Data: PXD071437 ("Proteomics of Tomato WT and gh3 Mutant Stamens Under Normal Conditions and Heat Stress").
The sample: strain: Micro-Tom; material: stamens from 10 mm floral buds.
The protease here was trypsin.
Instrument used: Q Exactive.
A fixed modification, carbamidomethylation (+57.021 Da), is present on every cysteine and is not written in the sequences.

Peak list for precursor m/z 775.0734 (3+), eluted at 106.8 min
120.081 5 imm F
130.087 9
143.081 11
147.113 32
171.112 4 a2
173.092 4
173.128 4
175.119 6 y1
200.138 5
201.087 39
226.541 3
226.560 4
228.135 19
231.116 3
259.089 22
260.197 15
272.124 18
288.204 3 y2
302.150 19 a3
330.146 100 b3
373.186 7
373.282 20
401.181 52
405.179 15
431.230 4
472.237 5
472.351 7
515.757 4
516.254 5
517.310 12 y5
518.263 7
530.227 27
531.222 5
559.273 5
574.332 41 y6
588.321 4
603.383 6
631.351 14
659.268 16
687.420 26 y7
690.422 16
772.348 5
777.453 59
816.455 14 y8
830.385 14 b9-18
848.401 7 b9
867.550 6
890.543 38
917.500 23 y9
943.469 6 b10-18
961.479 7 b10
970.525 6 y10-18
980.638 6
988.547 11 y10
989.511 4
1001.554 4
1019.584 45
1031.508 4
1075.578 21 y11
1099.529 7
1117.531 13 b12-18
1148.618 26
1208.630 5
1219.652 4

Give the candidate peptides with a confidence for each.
{"TPMGGFLGSLSSLSATELGSAAIR": "99%"}

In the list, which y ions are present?
y1, y2, y5, y6, y7, y8, y9, y10 and y11.

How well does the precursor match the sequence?
That is an error of +4.1 ppm, since the calculated m/z is 775.0703.